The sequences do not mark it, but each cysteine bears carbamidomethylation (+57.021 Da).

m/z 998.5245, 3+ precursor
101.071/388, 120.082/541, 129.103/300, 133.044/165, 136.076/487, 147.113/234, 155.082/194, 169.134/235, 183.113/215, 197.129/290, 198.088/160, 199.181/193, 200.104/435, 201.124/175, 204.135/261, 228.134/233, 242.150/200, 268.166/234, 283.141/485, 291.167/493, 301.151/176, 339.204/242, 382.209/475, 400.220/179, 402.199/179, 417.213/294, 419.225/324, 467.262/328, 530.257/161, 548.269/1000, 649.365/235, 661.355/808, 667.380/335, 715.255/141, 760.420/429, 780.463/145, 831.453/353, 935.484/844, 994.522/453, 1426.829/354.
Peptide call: QATVPVAAQSLLIQVDDSYYAVIEQSGK
How sure: 0.90
Modifications: none
Elemental formula: C133H213N33O45
Matched intensity: 77%
Backbone bonds with an ion: 13 of 27
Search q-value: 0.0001
Observed mass: 2992.552 Da
Order taken from the database: Q1-A2, P5-A7, A8-Y19
Ions assigned:
| m/z | ion |
|---|---|
| 548.269 | y5 |
| 661.355 | y6 |
| 291.167 | y3 |
| 136.076 | Y immonium |
| 283.141 | b3-18 |
| 382.209 | b4-18 |
| 994.522 | y9 |
| 200.104 | b2 |
| 760.420 | y7 |
| 101.071 | a1 |
| 831.453 | y8 |
| 667.380 | b7 |
| 467.262 | PVAAQ internal |
| 419.225 | y4 |
| 129.103 | y1-18 |
| 197.129 | VP internal |
| 204.135 | y2 |
| 339.204 | PVAA internal |
| 169.134 | VP-28 internal |
| 649.365 | b7-18 |
| 147.113 | y1 |
| 268.166 | PVA internal |
| 228.134 | QV internal |
| 183.113 | TV-18 internal |
| 242.150 | IQ internal |
| 400.220 | b4 |
| 402.199 | y4-17 |
| 301.151 | b3 |
| 201.124 | TV internal |
| 530.257 | y5-18 |

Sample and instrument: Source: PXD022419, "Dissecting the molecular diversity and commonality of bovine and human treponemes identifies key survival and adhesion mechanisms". Sample conditions: organism: Treponema sp. T19; material: cell pellet. For digestion, trypsin was used. Note that the instrument was Q Exactive.